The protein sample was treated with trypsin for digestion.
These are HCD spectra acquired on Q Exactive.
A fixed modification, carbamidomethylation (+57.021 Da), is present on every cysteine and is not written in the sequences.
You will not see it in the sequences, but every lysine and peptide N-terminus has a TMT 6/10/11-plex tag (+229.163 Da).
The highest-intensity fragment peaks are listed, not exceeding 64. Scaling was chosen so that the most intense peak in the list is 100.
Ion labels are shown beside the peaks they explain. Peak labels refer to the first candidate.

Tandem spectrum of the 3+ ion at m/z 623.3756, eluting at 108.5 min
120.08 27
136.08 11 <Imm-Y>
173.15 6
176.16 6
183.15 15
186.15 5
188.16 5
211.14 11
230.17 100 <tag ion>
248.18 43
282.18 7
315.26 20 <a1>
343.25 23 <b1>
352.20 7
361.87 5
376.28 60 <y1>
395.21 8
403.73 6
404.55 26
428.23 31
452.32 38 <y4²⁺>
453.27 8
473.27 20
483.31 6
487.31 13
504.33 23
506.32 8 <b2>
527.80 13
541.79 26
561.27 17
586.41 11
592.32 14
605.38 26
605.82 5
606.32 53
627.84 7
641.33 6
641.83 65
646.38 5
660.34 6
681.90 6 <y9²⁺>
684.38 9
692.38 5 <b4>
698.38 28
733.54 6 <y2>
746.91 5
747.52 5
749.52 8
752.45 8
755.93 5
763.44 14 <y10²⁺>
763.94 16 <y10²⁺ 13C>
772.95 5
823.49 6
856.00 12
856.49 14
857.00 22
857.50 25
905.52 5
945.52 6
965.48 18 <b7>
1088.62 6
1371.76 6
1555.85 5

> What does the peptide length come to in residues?
Length: 11 residues.

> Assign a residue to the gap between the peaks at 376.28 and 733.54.
The residue mass of lysine (K) with a TMT 6/10/11-plex tag is 357.26, which matches the gap of 357.26.

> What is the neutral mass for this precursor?
Subtract 1.00728 from the m/z and multiply the result by 3: 1867.105 Da.

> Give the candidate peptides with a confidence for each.
1) IYGESADAVKK | high, 99%